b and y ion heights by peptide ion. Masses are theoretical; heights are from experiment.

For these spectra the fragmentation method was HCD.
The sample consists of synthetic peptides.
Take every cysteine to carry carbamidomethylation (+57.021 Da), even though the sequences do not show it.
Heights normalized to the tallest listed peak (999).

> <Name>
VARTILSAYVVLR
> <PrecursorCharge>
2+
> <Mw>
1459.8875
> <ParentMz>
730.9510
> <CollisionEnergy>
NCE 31
#          Peak m/z   INTENSITY  Ion
1          171.113    120        b(2)+
2          175.119    999        y(1)+
3          288.203    80         y(2)+
4          327.214    390        b(3)+
5          387.271    70         y(3)+
6          406.753    80         b(8)++
7          428.262    70         b(4)+
8          488.285    150        b(9)++
9          537.819    140        b(10)++
10         541.346    40         b(5)+
11         645.898    110        y(11)++
12         649.403    80         y(5)+
13         681.417    50         y(12)++
14         720.440    170        y(6)+
15         741.462    30         b(7)+
16         807.472    490        y(7)+
17         812.499    230        b(8)+
18         920.556    490        y(8)+
19         975.562    320        b(9)+
20         1033.641   220        y(9)+
21         1074.631   350        b(10)+
22         1134.688   569        y(10)+
23         1173.699   270        b(11)+
24         1286.783   310        b(12)+
END

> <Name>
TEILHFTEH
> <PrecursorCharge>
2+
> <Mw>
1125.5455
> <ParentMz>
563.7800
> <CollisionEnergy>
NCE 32
#          Peak m/z   INTENSITY  Ion
1          156.077    999        y(1)+
2          231.098    799        b(2)+
3          335.651    210        y(5)++
4          344.182    270        b(3)+
5          386.167    150        y(3)+
6          392.193    100        y(6)++
7          448.735    130        y(7)++
8          457.266    30         b(4)+
9          513.256    60         y(8)++
10         533.235    300        y(4)+
11         594.325    80         b(5)+
12         670.294    420        y(5)+
13         741.393    90         b(6)+
14         783.378    220        y(6)+
15         842.441    30         b(7)+
16         896.462    110        y(7)+
17         971.483    60         b(8)+
END

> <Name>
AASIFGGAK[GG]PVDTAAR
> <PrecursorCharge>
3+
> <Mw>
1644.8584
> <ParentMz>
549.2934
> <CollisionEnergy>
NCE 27
#          Peak m/z   INTENSITY  Ion
1          143.081    130        b(2)+
2          175.119    50         y(1)+
3          230.114    130        b(3)+
4          246.156    20         y(2)+
5          317.193    10         y(3)+
6          343.198    50         b(4)+
7          365.198    230        y(7)++
8          418.241    100        y(4)+
9          486.267    130        y(8)++
10         490.266    20         b(5)+
11         521.786    60         y(9)++
12         533.268    220        y(5)+
13         550.296    110        y(10)++
14         578.807    240        y(11)++
15         604.309    20         b(7)+
16         632.336    80         y(6)+
17         652.341    619        y(12)++
18         675.346    30         b(8)+
19         708.883    130        y(13)++
20         729.389    999        y(7)+
21         752.399    260        y(14)++
22         787.918    40         y(15)++
23         917.484    40         b(9)+
24         971.527    50         y(8)+
25         1042.564   10         y(9)+
26         1099.585   20         y(10)+
27         1156.607   40         y(11)+
END

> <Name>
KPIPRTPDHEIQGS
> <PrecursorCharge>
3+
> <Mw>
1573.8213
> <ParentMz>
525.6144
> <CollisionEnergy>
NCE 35
#          Peak m/z   INTENSITY  Ion
1          106.050    230        y(1)+
2          163.071    240        y(2)+
3          226.155    40         b(2)+
4          291.130    130        y(3)+
5          339.239    80         b(3)+
6          404.214    10         y(4)+
7          453.264    70         b(8)++
8          521.793    260        b(9)++
9          586.315    999        b(10)++
10         618.802    70         y(11)++
11         642.857    559        b(11)++
12         670.315    10         y(6)+
13         675.344    20         y(12)++
14         706.886    160        b(12)++
15         723.870    90         y(13)++
16         735.397    30         b(13)++
17         905.520    40         b(8)+
18         1236.597   10         y(11)+
END

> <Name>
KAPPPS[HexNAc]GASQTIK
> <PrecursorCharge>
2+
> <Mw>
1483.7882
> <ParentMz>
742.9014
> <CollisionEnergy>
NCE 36
#          Peak m/z   INTENSITY  Ion
1          147.113    250        y(1)+
2          260.197    120        y(2)+
3          297.192    50         b(3)+
4          594.809    679        y(10)++
5          643.335    999        y(11)++
6          704.394    150        y(7)+
7          1091.558   220        y(9)+
8          1188.611   290        y(10)+
9          1285.663   140        y(11)+
END

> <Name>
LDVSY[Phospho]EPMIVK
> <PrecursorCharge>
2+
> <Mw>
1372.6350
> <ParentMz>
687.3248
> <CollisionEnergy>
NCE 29
#          Peak m/z   INTENSITY  Ion
1          147.113    170        y(1)+
2          229.118    490        b(2)+
3          246.181    160        y(2)+
4          328.187    110        b(3)+
5          359.265    100        y(3)+
6          415.219    30         b(4)+
7          523.735    280        y(8)++
8          573.269    280        y(9)++
9          587.359    290        y(5)+
10         716.401    140        y(6)+
11         959.431    450        y(7)+
12         1046.463   999        y(8)+
13         1128.468   30         b(9)+
14         1145.531   300        y(9)+
15         1260.558   190        y(10)+
END

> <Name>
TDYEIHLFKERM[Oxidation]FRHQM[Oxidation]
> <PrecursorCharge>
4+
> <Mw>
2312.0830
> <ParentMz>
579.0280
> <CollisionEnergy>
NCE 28
#          Peak m/z   INTENSITY  Ion
1          166.053    250        y(1)+
2          217.082    487        b(2)+
3          294.112    37         y(2)+
4          380.145    12         b(3)+
5          509.188    25         b(4)+
6          519.242    62         y(7)++
7          564.613    175        y(12)+++
8          574.293    37         b(9)++
9          602.308    225        y(13)+++
10         645.322    187        y(14)+++
11         647.811    50         y(9)++
12         674.000    25         b(15)+++
13         699.677    999        y(15)+++
14         716.686    287        b(16)+++
15         721.345    187        y(10)++
16         738.019    512        y(16)+++
17         777.887    162        y(11)++
18         846.417    175        y(12)++
19         902.958    62         y(13)++
20         967.480    37         y(14)++
END

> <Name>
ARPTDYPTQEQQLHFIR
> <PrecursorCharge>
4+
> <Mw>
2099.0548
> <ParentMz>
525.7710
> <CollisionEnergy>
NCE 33
#          Peak m/z   INTENSITY  Ion
1          175.119    100        y(1)+
2          228.146    70         b(2)+
3          271.140    20         b(5)++
4          286.669    60         y(4)++
5          288.203    70         y(2)+
6          343.211    20         y(5)++
7          352.672    40         b(6)++
8          401.198    30         b(7)++
9          426.246    20         b(4)+
10         435.271    200        y(3)+
11         451.722    20         b(8)++
12         466.249    150        y(11)+++
13         471.269    30         y(7)++
14         520.604    10         y(12)+++
15         535.791    80         y(8)++
16         541.273    999        b(5)+
17         572.330    250        y(4)+
18         599.820    70         y(9)++
19         650.344    160        y(10)++
20         685.414    80         y(5)+
21         698.870    110        y(11)++
22         704.336    440        b(6)+
23         813.473    60         y(6)+
24         941.532    60         y(7)+
25         1070.574   60         y(8)+
26         1198.633   10         y(9)+
END

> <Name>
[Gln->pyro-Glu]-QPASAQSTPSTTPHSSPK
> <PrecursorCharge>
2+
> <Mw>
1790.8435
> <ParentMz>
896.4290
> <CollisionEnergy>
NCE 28
#          Peak m/z   INTENSITY  Ion
1          209.092    10         b(2)+
2          244.166    70         y(2)+
3          280.129    10         b(3)+
4          331.198    60         y(3)+
5          367.161    160        b(4)+
6          418.230    50         y(4)+
7          438.198    250        b(5)+
8          519.764    20         y(10)++
9          555.289    20         y(5)+
10         566.257    270        b(6)+
11         652.341    300        y(6)+
12         653.289    100        b(7)+
13         677.833    40         y(13)++
14         713.352    40         y(14)++
15         753.389    80         y(7)+
16         754.337    20         b(8)+
17         756.868    30         y(15)++
18         792.387    20         y(16)++
19         854.437    40         y(8)+
20         941.469    40         y(9)+
21         1038.521   999        y(10)+
22         1139.569   210        y(11)+
23         1226.601   310        y(12)+
24         1354.660   100        y(13)+
25         1374.628   20         b(14)+
26         1425.697   20         y(14)+
27         1461.661   20         b(15)+
28         1548.693   30         b(16)+
END

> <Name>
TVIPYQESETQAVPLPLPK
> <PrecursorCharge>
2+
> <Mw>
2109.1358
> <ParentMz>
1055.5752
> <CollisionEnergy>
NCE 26
#          Peak m/z   INTENSITY  Ion
1          201.123    120        b(2)+
2          244.166    90         y(2)+
3          314.207    50         b(3)+
4          454.302    100        y(4)+
5          664.439    350        y(6)+
6          702.382    20         b(6)+
7          763.508    50         y(7)+
8          768.917    20         y(14)++
9          831.425    20         b(7)+
10         834.545    40         y(8)+
11         898.975    999        y(16)++
12         955.517    230        y(17)++
13         962.603    20         y(9)+
14         1047.499   10         b(9)+
15         1063.651   50         y(10)+
16         1192.694   20         y(11)+
17         1279.726   60         y(12)+
18         1347.643   20         b(12)+
19         1408.768   40         y(13)+
20         1446.711   40         b(13)+
21         1536.827   20         y(14)+
22         1796.943   40         y(16)+
END

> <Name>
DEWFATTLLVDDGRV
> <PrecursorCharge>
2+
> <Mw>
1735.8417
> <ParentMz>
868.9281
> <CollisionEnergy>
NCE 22
#          Peak m/z   INTENSITY  Ion
1          245.077    90         b(2)+
2          331.209    130        y(3)+
3          431.156    689        b(3)+
4          446.236    140        y(4)+
5          561.263    809        y(5)+
6          578.225    330        b(4)+
7          649.262    500        b(5)+
8          660.331    949        y(6)+
9          746.893    370        y(13)++
10         750.309    180        b(6)+
11         773.415    999        y(7)+
12         886.499    519        y(8)+
13         964.441    210        b(8)+
14         987.547    500        y(9)+
15         1077.525   280        b(9)+
16         1088.595   779        y(10)+
17         1159.632   769        y(11)+
18         1176.594   150        b(10)+
19         1306.700   460        y(12)+
END

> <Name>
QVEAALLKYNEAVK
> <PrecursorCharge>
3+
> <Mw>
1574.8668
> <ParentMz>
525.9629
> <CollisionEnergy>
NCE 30
#          Peak m/z   INTENSITY  Ion
1          147.113    488        y(1)+
2          228.134    83         b(2)+
3          246.181    143        y(2)+
4          317.218    119        y(3)+
5          362.187    36         y(6)++
6          426.235    380        y(7)++
7          446.261    59         y(4)+
8          482.777    500        y(8)++
9          539.319    404        y(9)++
10         560.304    214        y(5)+
11         565.814    24         b(10)++
12         574.837    678        y(10)++
13         610.356    833        y(11)++
14         612.335    24         b(6)+
15         630.335    12         b(11)++
16         674.877    999        y(12)++
17         715.388    24         b(13)++
18         723.367    856        y(6)+
19         851.462    535        y(7)+
20         964.546    274        y(8)+
21         1077.630   59         y(9)+
22         1148.667   24         y(10)+
END

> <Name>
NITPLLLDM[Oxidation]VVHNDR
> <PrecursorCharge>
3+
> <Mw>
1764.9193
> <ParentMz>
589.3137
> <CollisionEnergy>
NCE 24
#          Peak m/z   INTENSITY  Ion
1          175.119    20         y(1)+
2          228.134    260        b(2)+
3          329.182    120        b(3)+
4          404.189    20         y(3)+
5          501.227    10         y(8)++
6          541.248    50         y(4)+
7          557.769    40         y(9)++
8          614.311    60         y(10)++
9          640.316    20         y(5)+
10         670.853    40         y(11)++
11         719.380    799        y(12)++
12         738.898    10         b(13)++
13         769.903    999        y(13)++
14         886.420    10         y(7)+
15         1001.447   30         y(8)+
16         1114.531   20         y(9)+
END

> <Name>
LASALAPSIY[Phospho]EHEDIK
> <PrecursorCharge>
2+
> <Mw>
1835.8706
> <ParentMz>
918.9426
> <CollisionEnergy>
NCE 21
#          Peak m/z   INTENSITY  Ion
1          147.113    10         y(1)+
2          260.197    100        y(2)+
3          272.160    20         b(3)+
4          343.198    90         b(4)+
5          456.282    190        b(5)+
6          527.319    420        b(6)+
7          624.372    20         b(7)+
8          641.325    20         y(5)+
9          655.787    110        y(10)++
10         691.305    110        y(11)++
11         747.847    70         y(12)++
12         783.366    50         y(13)++
13         826.882    80         y(14)++
14         845.890    20         b(15)++
15         1013.398   60         y(7)+
16         1126.482   20         y(8)+
17         1213.514   40         y(9)+
18         1310.566   999        y(10)+
19         1381.604   220        y(11)+
20         1494.688   20         y(12)+
21         1577.688   60         b(14)+
END